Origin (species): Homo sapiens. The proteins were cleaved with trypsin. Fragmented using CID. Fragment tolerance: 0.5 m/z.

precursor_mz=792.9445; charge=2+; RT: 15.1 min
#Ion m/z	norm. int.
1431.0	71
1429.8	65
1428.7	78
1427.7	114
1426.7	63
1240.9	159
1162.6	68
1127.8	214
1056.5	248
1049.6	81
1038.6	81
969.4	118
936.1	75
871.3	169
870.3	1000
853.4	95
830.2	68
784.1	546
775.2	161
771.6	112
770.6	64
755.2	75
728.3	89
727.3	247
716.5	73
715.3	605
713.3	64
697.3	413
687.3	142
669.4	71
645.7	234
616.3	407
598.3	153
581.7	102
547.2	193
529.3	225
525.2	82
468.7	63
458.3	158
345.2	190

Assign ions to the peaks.
547.2: y5, 870.3: y8, 969.4: y9, 1056.5: y10, 1127.8: y11, 1240.9: y12, 345.2: b1, 458.3: b2, 529.3: b3, 616.3: b4, 715.3: b5, 1038.6: b8, 755.2: y7-18, 853.4: y8-17, 598.3: b4-18, 697.3: b5-18, 687.3: a5, 784.1: precursor-18(2+), 871.3: y8 isotope

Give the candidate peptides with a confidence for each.
[TMT6plex]-DLASVPPELTASR
Confidence: 99%
Competing matches: none found